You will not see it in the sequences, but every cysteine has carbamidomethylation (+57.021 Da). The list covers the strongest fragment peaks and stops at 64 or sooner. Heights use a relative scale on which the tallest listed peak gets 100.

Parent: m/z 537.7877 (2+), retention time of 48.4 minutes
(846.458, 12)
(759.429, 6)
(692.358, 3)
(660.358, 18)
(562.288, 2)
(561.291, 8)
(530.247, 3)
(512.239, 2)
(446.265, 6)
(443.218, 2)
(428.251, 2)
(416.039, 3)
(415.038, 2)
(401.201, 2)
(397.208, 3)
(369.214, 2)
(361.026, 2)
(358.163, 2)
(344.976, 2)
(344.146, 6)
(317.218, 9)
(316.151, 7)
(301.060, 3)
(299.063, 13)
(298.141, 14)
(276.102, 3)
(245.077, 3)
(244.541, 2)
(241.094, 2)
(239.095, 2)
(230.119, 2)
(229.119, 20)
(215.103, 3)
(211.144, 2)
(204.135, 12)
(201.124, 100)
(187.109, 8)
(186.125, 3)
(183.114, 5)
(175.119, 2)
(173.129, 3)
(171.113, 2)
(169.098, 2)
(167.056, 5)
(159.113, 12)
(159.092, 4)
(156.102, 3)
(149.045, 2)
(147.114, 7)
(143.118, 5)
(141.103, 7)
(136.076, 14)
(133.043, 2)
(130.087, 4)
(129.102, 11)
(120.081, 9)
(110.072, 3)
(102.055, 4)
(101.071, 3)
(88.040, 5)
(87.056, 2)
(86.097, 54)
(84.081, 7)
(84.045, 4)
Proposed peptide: DLSVVDEIGK
Estimated probability: 99%
Not ruled out: none
Mods: none
Chemical formula: C46H79N11O18
Theoretical neutral mass: 1073.5605 Da
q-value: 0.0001
Order not shown by the fragments: D1-L2
Labelled peaks: 84.045 = imm. E-H2O | 84.081 = imm. K-NH3 | 86.097 = imm. L/I | 88.040 = a1 | 102.055 = imm. E | 129.102 = y1-H2O | 130.087 = y1-NH3 | 143.118 = internal IG-CO | 147.114 = y1 | 171.113 = internal IG | 186.125 = y2-H2O | 187.109 = y2-NH3 | 201.124 = a2 | 204.135 = y2 | 215.103 = internal VD | 229.119 = b2 | 245.077 = internal DE | 298.141 = b3-H2O | 316.151 = b3 | 317.218 = y3 | 344.146 = internal VDE | 358.163 = internal DEI | 397.208 = b4-H2O | 401.201 = internal SVVD | 428.251 = y4-H2O | 443.218 = internal VVDE | 446.265 = y4 | 561.291 = y5 | 660.358 = y6 | 759.429 = y7 | 846.458 = y8

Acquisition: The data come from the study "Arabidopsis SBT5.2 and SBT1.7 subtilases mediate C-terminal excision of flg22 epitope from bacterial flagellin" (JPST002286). Sample conditions: organism: Arabidopsis thaliana; strain: Columbia; material: submerged culture medium; genotype: wild type; medium: B5 liquid medium with 1% sucrose; extract: Lys-C/trypsin digest. Enzyme: trypsin. Instrument: Q Exactive (fragmentation by HCD).